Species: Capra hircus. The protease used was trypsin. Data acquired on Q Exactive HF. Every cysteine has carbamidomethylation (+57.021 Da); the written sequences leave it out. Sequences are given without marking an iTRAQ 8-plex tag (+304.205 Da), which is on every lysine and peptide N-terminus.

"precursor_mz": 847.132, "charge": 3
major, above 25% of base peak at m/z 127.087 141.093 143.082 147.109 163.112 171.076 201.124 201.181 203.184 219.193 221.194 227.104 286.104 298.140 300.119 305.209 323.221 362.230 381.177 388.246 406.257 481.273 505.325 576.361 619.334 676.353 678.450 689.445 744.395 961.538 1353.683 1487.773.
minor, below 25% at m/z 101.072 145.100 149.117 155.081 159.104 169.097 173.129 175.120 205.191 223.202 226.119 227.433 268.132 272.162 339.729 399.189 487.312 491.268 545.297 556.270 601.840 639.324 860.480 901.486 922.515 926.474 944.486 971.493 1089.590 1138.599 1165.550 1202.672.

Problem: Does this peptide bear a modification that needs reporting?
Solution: No, there is none to report.

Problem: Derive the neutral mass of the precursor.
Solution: 2538.374 Da, where the mass equals 3 times (m/z − 1.00728).

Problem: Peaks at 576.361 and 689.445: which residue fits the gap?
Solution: The separation is 113.084, consistent with leucine or isoleucine (L/I) at residue mass 113.084.

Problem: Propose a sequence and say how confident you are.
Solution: TVALPEATVSQTDEDKAR (99%)

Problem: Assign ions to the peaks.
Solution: imm Q (101.072), y1 (175.120), internal PEA (298.140), cleaved tag (305.209), y3(2+) (339.729), b1 (406.257), b2-H2O (487.312), b2 (505.325), b3 (576.361), y3 (678.450), b4 (689.445), y5 (922.515), y7 (1138.599), y9 (1353.683)

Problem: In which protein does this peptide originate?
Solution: FAM21/CAPZIP domain-containing protein (LOC102191770, A0A452ERQ6), residues 492 to 509 (shared; other genes: 7).

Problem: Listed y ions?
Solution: y1, y3, y5, y7 and y9.